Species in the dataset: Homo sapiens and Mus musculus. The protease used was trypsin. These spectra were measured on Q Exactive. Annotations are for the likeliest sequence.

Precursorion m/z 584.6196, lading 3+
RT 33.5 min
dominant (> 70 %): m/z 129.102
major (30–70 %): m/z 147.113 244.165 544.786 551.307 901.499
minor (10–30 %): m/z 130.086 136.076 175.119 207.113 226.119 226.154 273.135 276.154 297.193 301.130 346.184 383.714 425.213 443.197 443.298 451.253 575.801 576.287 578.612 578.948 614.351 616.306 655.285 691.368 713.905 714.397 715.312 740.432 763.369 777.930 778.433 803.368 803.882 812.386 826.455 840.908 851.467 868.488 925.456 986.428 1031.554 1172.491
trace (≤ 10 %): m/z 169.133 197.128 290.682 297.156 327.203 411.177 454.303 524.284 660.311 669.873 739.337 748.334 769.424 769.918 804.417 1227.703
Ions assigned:
m/z 147.113: y1
m/z 443.298: y4
m/z 290.682: y5^2+
m/z 383.714: y7^2+
m/z 812.386: y14^2+
m/z 840.908: y15^2+
m/z 986.428: b9
m/z 1172.491: b11
m/z 655.285: b12^2+
m/z 739.337: b14^2+
m/z 803.368: b15^2+
m/z 129.102: y1-H2O
m/z 130.086: y1-NH3
m/z 803.882: y14-NH3^2+
m/z 578.612: p-H2O^3+
m/z 578.948: p-NH3^3+
m/z 297.193: internal PAK
Plausible peptides:
1) AGGDRVWEDGEHPAKK 90%
Precursor error: -1.0 ppm | Intensity explained: 32% | Neutral mass: 1750.837 Da
Likely also present: HYQTGQPLPK (2+, m/z 584.81): y2 244.165, b2 301.130, y4 454.303, b6 715.312, y7 740.432, y8 868.488, b8 925.456, y9 1031.554